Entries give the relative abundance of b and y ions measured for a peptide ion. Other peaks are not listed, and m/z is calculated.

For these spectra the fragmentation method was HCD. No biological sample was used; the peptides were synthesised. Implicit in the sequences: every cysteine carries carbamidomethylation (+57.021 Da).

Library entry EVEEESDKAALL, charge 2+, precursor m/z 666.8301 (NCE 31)
```text
132.102;77 (y1)
229.118;69 (b2)
245.186;93 (y2)
316.223;3 (y3)
358.161;27 (b3)
473.704;8 (b8++)
487.203;14 (b4)
509.222;10 (b9++)
515.355;14 (y5)
544.741;7 (b10++)
552.775;3 (y10++)
616.246;10 (b5)
630.382;15 (y6)
703.278;4 (b6)
717.414;55 (y7)
818.305;6 (b7)
846.457;50 (y8)
975.499;43 (y9)
1017.437;34 (b9)
1088.474;100 (b10)
1104.542;55 (y10)
1201.558;18 (b11)
```

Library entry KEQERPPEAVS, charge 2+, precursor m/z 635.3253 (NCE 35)
```text
106.050;8 (y1)
205.118;10 (y2)
258.145;8 (b2)
386.203;3 (b3)
497.751;23 (b8++)
533.270;77 (b9++)
582.804;100 (b10++)
599.304;18 (y6)
671.347;15 (b5)
755.405;8 (y7)
884.447;10 (y8)
994.495;8 (b8)
1012.506;28 (y9)
1065.532;18 (b9)
1141.548;26 (y10)
```

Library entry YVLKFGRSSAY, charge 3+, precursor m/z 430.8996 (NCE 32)
```text
182.081;100 (y1)
253.118;7 (y2)
263.139;56 (b2)
376.223;4 (b3)
458.238;48 (y8++)
514.780;26 (y9++)
519.790;19 (b9++)
555.309;11 (b10++)
564.314;15 (y10++)
640.305;22 (y6)
787.373;74 (y7)
915.468;15 (y8)
```

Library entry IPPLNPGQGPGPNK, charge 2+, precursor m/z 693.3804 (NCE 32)
```text
147.113;4 (y1)
211.144;13 (b2)
308.197;5 (b3)
358.208;3 (y3)
415.230;1 (y4)
421.281;1 (b4)
426.222;2 (y9++)
512.283;6 (y5)
535.324;3 (b5)
569.304;8 (y6)
588.312;7 (y12++)
636.838;100 (y13++)
697.363;1 (y7)
754.384;2 (y8)
851.437;29 (y9)
965.480;9 (y10)
1078.564;3 (y11)
1175.617;31 (y12)
1272.670;1 (y13)
```